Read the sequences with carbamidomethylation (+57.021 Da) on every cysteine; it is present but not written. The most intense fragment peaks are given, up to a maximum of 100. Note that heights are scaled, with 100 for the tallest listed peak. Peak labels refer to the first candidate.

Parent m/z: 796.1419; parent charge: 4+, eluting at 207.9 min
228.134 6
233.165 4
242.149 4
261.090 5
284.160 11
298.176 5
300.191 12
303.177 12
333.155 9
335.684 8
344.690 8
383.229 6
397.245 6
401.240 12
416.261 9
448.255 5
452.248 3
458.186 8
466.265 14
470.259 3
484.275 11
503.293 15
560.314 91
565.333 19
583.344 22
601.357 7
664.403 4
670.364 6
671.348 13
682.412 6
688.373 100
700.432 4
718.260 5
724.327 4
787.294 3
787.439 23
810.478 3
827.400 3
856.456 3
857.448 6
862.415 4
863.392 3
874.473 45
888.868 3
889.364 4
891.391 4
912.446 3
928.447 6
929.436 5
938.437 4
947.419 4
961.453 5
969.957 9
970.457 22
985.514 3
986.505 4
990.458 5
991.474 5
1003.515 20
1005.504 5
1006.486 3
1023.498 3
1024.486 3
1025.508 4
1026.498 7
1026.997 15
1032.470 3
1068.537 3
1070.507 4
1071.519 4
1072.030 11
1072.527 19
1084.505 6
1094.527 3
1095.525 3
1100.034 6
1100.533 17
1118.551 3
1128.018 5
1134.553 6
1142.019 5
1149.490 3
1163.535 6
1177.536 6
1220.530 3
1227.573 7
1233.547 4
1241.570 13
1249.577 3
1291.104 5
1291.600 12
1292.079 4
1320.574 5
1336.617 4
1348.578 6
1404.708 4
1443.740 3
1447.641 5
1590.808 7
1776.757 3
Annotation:
- y2, 303.177
- y3, 416.261
- y4, 503.293
- y5, 560.314
- y6, 688.373
- y6++, 344.690
- y7, 787.439
- y8, 874.473
- y9, 1003.515
- y10, 1134.553
- y11, 1249.577
- y12, 1336.617
- y18++, 991.474
- y19++, 1026.997
- y20++, 1084.505
- y21++, 1142.019
- y22++, 1177.536
- y24++, 1241.570
- y25++, 1291.104
- y28+++, 961.453
- b3, 300.191
- b4, 401.240
- b6, 601.357
- b15, 1443.740
- b16, 1590.808
- y6-H2O, 670.364
- y6-NH3, 671.348
- y6-H2O++, 335.684
- y8-H2O, 856.456
- y8-NH3, 857.448
- y9-H2O, 985.514
- b4-H2O, 383.229
- b5-H2O, 484.275
- b6-H2O, 583.344
- b7-H2O, 682.412
- b9-H2O, 810.478
- int VQ, 228.134
- int IQ, 242.149
- int ME, 261.090
- int PSASD, 458.186
- y25++ M+1, 1291.600
Proposed peptides:
1. SVITTVVGAADS(fo)ASRFPSASDMESVQGSIQR: 80%
2. another sequence or form: 20%
Observed mass: 3180.538 Da

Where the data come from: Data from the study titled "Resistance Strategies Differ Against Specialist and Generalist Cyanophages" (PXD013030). The sample: organism: Synechococcus; treatment: uninfected. Proteolytic enzyme: trypsin. Instrument: Q Exactive; fragmentation: HCD.